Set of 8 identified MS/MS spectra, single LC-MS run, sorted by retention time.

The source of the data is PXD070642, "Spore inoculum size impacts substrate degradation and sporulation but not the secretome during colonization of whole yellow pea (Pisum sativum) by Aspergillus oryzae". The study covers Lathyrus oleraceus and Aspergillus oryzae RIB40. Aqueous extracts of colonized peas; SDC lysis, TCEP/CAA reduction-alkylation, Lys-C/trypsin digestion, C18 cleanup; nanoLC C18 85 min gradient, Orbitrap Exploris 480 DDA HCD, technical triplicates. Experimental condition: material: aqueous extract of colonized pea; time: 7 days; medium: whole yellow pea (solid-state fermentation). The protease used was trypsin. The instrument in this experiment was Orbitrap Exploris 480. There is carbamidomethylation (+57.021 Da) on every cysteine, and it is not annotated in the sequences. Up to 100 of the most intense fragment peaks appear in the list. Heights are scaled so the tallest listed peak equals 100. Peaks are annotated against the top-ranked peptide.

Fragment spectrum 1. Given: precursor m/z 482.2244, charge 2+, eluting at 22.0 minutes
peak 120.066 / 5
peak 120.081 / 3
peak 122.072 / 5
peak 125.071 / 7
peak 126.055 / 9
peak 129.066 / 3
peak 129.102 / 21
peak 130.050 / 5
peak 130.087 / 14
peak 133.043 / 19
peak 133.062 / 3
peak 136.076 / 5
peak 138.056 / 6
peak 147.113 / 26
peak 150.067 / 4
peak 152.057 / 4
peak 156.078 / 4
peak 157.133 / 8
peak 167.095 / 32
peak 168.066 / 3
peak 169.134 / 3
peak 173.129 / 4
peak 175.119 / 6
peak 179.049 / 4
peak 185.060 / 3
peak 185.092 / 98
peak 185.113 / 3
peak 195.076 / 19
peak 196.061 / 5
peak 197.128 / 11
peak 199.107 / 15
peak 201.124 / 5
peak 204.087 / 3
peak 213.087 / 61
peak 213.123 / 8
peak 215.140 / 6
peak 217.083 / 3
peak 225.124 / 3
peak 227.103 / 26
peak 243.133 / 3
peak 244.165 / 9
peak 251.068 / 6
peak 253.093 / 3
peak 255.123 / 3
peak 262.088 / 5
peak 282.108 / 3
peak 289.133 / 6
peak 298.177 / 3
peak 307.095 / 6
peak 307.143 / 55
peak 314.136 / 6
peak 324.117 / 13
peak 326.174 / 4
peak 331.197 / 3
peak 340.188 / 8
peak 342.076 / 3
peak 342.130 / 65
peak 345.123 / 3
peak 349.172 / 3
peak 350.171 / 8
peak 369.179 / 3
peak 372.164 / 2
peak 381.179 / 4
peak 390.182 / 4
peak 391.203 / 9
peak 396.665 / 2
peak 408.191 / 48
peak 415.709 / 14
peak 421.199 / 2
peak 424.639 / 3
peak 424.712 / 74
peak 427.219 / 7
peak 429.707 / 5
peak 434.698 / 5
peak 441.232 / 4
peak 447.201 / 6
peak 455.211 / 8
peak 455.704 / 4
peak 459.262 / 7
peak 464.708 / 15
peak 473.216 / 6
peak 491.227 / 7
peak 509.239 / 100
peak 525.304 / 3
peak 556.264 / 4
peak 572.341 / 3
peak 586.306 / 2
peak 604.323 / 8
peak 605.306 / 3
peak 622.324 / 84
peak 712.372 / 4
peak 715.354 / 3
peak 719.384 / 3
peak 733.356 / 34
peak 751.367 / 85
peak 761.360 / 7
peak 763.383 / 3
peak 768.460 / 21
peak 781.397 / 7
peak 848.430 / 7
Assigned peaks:
509.239	y4
185.092	a2
751.367	y6
622.324	y5
424.712	y7 2+
342.130	b3
213.087	b2
307.143	y2
408.191	y3
733.356	y6-H2O
227.103	internal PE
147.113	y1
129.102	y1-H2O
195.076	b2-H2O
133.043	imm(C(cam))
199.107	internal PE-CO
415.709	y7-H2O 2+
130.087	y1-NH3
324.117	b3-H2O
197.128	internal LT-H2O
455.211	b4
340.188	internal PEL
491.227	y4-H2O
427.219	a4
473.216	parent-H2O 2+
289.133	y2-H2O
215.140	internal LT
314.136	a3
262.088	internal TC
441.232	internal PELT
556.264	b5
390.182	y3-H2O
225.124	internal EL-H2O
255.123	y4 2+
243.133	internal EL
Top candidate: DPELTTCK
Confidence: high, 99%
PTMs: only the fixed ones
Chemical formula: C39H66N10O16S
Error: -3.8 ppm
Bond coverage: 7 of 7
Order not shown by the fragments: none

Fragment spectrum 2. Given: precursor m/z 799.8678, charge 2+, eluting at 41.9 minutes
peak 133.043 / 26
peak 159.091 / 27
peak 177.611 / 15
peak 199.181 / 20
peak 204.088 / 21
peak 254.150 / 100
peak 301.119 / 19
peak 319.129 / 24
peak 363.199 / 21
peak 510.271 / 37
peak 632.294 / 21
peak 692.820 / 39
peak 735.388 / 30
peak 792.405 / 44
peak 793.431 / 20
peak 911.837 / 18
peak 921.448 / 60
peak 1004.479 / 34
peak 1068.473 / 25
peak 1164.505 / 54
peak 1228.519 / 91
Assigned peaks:
254.150	b3-H2O
1228.519	y10
921.448	y8
792.405	y7
510.271	y4
1004.479	y9-CH4SO
735.388	y6
133.043	imm(C(cam))
1068.473	y9
363.199	y3
Top candidate: GTLVCM(+15.99)EGPQFSTR
Confidence: high, 99%
PTMs: oxidation on M6
Chemical formula: C66H107N19O23S2
Error: -1.1 ppm
Bond coverage: 7 of 13
Order not shown by the fragments: G1-V4, P9-Q10, S12-R14

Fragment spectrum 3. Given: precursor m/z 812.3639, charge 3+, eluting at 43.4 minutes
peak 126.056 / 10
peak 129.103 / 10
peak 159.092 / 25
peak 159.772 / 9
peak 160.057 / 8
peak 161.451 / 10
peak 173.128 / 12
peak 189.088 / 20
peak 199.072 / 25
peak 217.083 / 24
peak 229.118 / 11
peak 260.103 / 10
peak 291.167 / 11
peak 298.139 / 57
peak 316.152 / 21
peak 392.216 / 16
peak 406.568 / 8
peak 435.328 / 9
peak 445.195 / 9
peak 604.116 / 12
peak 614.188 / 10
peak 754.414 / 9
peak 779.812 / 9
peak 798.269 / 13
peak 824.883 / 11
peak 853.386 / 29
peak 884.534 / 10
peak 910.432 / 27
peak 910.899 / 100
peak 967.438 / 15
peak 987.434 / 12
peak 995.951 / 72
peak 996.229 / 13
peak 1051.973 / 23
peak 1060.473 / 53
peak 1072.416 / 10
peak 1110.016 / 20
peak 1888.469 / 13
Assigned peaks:
910.899	y17 2+
995.951	y19 2+
298.139	b3-H2O
1060.473	y20 2+
853.386	y16 2+
910.432	y9
199.072	b2-H2O
217.083	b2
1051.973	y20-NH3 2+
316.152	b3
189.088	a2
1110.016	y21 2+
392.216	y4
967.438	y18 2+
987.434	y19-NH3 2+
291.167	y3
229.118	internal VE
824.883	y15 2+
129.103	y1-H2O
445.195	b4
Top candidate: DTVEGLDGACHEQICTSGLTSGK
Confidence: fairly high, 90%
PTMs: only the fixed ones
Chemical formula: C97H159N29O40S2
Error: -1.7 ppm
Bond coverage: 10 of 22
Order not shown by the fragments: D1-T2, A9-I14, C15-L19, S21-K23

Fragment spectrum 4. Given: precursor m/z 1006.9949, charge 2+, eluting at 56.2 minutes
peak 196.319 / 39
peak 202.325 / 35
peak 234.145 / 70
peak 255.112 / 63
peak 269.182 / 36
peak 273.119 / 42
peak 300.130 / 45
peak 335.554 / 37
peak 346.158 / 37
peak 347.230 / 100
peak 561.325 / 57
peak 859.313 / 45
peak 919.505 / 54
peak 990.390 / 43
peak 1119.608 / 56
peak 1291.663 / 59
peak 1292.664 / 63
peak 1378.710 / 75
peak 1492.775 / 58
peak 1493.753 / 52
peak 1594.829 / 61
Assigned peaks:
347.230	y3
1378.710	y14
234.145	y2
255.112	b3-H2O
1292.664	y13 iso1
1291.663	y13
1492.775	y15
561.325	y5
1119.608	y11
919.505	y9
273.119	b3
Top candidate: ANSFTNSGDLSGTTVDVLSK
Confidence: fairly high, 90%
PTMs: none
Chemical formula: C84H137N23O34
Error: +2.7 ppm
Bond coverage: 9 of 19
Order not shown by the fragments: A1-S3, F4-T5, G8-D9, L10-S11, G12-V15, D16-V17, S19-K20

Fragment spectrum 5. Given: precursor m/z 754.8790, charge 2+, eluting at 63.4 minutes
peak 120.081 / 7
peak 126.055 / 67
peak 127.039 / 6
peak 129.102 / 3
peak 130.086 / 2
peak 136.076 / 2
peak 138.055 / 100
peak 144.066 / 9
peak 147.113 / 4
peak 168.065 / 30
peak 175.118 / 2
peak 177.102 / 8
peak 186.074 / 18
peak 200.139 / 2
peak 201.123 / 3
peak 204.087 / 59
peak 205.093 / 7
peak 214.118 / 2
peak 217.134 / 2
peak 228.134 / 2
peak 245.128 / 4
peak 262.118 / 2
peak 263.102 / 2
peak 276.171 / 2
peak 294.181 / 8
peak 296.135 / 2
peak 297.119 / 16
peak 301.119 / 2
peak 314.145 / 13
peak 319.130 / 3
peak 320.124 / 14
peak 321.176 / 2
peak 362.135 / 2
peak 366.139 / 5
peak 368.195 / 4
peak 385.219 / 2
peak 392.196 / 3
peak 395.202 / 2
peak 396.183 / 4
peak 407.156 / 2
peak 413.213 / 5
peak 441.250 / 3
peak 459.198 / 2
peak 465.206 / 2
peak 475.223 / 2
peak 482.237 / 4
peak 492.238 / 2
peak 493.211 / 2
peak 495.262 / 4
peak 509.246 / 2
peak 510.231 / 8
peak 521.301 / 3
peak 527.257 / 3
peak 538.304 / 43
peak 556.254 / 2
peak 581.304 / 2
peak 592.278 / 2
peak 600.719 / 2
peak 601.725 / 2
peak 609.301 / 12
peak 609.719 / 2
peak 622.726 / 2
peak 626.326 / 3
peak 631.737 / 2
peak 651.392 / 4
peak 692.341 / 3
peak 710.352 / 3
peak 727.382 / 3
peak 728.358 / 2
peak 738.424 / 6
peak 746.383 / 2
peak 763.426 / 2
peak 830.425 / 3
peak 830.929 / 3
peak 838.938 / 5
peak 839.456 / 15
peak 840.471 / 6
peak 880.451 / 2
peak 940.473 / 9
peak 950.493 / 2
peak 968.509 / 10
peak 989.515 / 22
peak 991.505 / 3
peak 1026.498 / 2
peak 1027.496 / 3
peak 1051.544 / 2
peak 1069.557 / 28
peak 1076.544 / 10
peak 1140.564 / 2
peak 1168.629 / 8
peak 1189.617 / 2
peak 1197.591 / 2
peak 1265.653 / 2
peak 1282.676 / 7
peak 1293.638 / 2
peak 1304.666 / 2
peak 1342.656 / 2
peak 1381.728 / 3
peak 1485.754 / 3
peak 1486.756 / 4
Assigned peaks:
989.515	y9
320.124	b3
1076.544	y10
177.102	a2
205.093	b2
120.081	imm(F)
147.113	y1
495.262	y9 2+
521.301	y5
129.102	y1-H2O
1189.617	y11
130.086	y1-NH3
321.176	y3
1304.666	y12
746.383	y7-NH3
763.426	y7
Top candidate: GFDLSPEEISLSSK
Confidence: fairly high, 90%
PTMs: none
Chemical formula: C66H105N15O25
Error: +1.9 ppm
Bond coverage: 8 of 13
Order not shown by the fragments: G1-F2, P6-E7, E8-I9, S10-L11

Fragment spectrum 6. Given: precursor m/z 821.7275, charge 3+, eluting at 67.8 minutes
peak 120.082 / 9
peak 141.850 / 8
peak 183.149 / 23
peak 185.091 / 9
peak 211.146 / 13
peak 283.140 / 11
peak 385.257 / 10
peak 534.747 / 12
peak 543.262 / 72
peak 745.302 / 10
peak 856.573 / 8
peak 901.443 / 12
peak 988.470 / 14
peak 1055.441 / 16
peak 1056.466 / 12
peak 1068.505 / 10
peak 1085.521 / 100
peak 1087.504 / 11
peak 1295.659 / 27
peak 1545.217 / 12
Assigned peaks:
1085.521	y9
543.262	y9 2+
1295.659	y11
183.149	internal IP-CO
1055.441	b9
988.470	y8
211.146	internal IP
901.443	y7
534.747	y9-NH3 2+
283.140	a2
385.257	y3
1068.505	y9-NH3
120.082	imm(F)
Top candidate: YFLDNDSAEIPIPSNQNCPLR
Confidence: fairly high, 90%
PTMs: only the fixed ones
Chemical formula: C107H163N29O36S
Error: +2.9 ppm
Bond coverage: 6 of 20
Order not shown by the fragments: Y1-E9, P11-I12, N15-C18, P19-R21

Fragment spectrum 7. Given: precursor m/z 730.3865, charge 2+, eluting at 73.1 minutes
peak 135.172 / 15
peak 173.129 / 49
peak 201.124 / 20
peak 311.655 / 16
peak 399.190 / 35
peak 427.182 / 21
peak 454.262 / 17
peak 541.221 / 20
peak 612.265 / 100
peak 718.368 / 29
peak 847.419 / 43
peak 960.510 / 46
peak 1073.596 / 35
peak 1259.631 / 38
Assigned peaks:
173.129	a2
960.510	y8
847.419	y7
1259.631	y11
1073.596	y9
718.368	y6
201.124	b2
Top candidate: SLGELLELDDTVR
Confidence: fairly high, 90%
PTMs: none
Chemical formula: C62H106N16O24
Error: +1.3 ppm
Bond coverage: 5 of 12
Order not shown by the fragments: S1-L2, G3-E4, L8-R13

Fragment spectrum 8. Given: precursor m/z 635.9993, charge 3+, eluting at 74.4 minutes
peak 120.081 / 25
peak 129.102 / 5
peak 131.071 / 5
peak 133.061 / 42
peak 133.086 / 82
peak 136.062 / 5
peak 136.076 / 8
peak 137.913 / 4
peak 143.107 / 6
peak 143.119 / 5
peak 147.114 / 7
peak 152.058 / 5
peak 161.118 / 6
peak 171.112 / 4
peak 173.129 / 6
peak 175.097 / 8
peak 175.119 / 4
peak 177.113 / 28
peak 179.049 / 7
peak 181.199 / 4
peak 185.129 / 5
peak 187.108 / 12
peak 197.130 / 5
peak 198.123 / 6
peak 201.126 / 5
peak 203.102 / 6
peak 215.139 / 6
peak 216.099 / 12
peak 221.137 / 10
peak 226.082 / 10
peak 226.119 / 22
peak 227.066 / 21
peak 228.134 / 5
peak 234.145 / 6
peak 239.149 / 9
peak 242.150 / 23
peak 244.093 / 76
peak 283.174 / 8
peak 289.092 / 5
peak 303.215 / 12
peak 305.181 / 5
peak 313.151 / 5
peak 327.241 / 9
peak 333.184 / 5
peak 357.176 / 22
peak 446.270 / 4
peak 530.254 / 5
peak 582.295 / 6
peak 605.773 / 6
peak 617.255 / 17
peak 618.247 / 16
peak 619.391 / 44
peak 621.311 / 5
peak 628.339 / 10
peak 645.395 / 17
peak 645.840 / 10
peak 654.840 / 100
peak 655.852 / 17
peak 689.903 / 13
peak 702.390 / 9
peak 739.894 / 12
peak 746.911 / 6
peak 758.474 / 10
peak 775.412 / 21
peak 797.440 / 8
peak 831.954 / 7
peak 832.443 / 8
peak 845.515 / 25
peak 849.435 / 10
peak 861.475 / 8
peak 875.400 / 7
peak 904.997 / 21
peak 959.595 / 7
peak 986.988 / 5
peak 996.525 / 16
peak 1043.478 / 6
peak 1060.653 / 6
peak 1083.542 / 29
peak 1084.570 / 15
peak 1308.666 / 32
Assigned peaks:
654.840	y11 2+
244.093	b2
1308.666	y11
120.081	imm(F)
242.150	internal LAG
357.176	b3
227.066	b2-NH3
775.412	y14 2+
996.525	y8
303.215	y2
216.099	a2
739.894	y13 2+
645.840	y11-H2O 2+
226.082	b2-H2O
702.390	y6
831.954	y15 2+
147.114	y1
129.102	y1-H2O
313.151	internal PQS
Top candidate: DQLAGLPQSFFNAVDRK
Confidence: high, 99%
PTMs: none
Chemical formula: C85H132N24O26
Error: +0.8 ppm
Bond coverage: 8 of 16
Order not shown by the fragments: D1-Q2, G5-L6, P7-S9, N12-D15